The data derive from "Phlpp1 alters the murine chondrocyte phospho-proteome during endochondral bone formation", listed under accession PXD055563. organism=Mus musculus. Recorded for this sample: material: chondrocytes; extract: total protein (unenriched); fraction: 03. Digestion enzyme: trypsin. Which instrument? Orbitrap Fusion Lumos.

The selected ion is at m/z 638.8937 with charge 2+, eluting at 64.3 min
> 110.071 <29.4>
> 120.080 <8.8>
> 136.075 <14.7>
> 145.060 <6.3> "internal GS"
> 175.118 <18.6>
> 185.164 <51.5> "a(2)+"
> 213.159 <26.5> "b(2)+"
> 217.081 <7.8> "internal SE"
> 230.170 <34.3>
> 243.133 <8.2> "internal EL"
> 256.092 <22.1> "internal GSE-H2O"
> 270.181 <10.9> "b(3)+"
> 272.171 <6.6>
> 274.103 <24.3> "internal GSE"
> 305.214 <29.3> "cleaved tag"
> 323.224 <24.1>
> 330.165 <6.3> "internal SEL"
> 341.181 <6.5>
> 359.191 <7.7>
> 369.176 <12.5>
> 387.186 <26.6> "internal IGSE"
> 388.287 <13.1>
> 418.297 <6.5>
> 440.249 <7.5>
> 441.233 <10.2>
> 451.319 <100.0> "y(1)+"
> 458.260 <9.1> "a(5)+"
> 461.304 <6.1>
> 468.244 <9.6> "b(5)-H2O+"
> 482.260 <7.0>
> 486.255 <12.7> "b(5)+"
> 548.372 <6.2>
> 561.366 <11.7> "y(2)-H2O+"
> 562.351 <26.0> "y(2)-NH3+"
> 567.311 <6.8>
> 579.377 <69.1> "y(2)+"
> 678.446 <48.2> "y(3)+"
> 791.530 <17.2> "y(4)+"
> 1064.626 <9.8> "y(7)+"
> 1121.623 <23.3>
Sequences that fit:
  VIGSELVQK[TMTpro] | firm
Modifications: a TMTpro tag on K9
Chemical formula: C51[13C]7H102N12[15N]2O17
Monoisotopic mass: 1275.7723 Da
Explained intensity: 68%
Bonds covered: 6 of 8
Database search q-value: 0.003
Species: Mus musculus
Measured neutral mass: 1275.773 Da
Residues the ladder does not order: V1-I2, S4-E5